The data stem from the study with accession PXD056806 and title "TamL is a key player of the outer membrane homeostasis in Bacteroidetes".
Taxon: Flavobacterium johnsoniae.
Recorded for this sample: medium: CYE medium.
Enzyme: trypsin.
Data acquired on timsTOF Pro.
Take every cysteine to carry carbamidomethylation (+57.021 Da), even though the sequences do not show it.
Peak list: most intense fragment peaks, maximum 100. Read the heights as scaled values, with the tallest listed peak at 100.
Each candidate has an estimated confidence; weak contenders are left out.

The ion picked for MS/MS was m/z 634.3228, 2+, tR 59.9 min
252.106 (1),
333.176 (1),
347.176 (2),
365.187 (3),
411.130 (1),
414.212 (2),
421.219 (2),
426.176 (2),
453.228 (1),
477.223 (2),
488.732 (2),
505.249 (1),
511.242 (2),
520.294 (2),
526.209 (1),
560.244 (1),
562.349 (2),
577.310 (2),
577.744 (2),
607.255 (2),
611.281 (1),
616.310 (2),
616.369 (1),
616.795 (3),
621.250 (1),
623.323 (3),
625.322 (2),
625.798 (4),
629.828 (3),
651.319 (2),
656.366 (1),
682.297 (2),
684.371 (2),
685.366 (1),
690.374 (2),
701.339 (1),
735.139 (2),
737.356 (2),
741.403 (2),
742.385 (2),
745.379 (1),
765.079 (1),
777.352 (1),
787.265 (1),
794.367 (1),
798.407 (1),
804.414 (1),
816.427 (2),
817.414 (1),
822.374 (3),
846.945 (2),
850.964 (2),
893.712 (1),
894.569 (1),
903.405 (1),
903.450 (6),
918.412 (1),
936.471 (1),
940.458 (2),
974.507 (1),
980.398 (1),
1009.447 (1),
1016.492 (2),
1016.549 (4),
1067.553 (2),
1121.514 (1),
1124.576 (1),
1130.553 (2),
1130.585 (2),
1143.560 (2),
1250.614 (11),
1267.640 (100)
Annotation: 333.176 y(3), 745.379 y(7), 816.427 y(8), 903.450 y(9), 1016.549 y(10), 1130.585 y(11), 252.106 b(2), 365.187 b(3), 651.319 b(6), 822.374 b(8), 1121.514 b(11), 798.407 y(8)-H2O, 347.176 b(3)-H2O, 505.249 b(5)-H2O, 623.323 a(6), 625.322 precursor-H2O++, 625.798 precursor-NH3++, 1267.640 precursor
Best candidate: HNLSAQGNLGEK
Chance of being right: 99%
Also possible: none found
Modified residues: none
Elemental formula: C52H86N18O19
Theoretical neutral mass: 1266.6317 Da
Error: -0.5 ppm
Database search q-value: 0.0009
Precursor neutral mass: 1266.631 Da
Residues whose order the peaks leave open: G7-N8, G10-E11